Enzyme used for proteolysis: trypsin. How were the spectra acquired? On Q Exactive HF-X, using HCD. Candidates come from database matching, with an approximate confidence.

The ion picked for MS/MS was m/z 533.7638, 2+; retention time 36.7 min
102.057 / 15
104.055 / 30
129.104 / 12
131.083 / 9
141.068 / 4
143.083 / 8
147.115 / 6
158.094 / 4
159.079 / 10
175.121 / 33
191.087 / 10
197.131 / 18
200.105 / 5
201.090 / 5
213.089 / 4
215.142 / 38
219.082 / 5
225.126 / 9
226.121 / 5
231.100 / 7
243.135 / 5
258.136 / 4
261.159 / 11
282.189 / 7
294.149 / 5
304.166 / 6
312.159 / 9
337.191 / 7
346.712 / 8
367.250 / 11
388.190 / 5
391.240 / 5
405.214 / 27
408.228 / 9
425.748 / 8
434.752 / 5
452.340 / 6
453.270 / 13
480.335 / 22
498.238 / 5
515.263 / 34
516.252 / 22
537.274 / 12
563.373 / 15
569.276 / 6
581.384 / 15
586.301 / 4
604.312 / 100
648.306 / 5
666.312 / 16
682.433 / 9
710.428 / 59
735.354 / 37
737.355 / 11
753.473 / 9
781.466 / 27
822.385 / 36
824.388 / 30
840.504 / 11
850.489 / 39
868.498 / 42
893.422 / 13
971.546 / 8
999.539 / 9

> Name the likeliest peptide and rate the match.
1) ELSAEEFNK [99%]

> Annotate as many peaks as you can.
y1 at 147.115 | y2 at 261.159 | y3 at 408.228 | y4 at 537.274 | y5 at 666.312 | y6 at 737.355 | y7 at 824.388 | b2 at 243.135 | y1-18 at 129.104 | y5-18 at 648.306 | b2-18 at 225.126 | b3-18 at 312.159 | a1 at 102.057 | a2 at 215.142

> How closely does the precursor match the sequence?
We calculate m/z 533.7562, so the error is +14.2 ppm.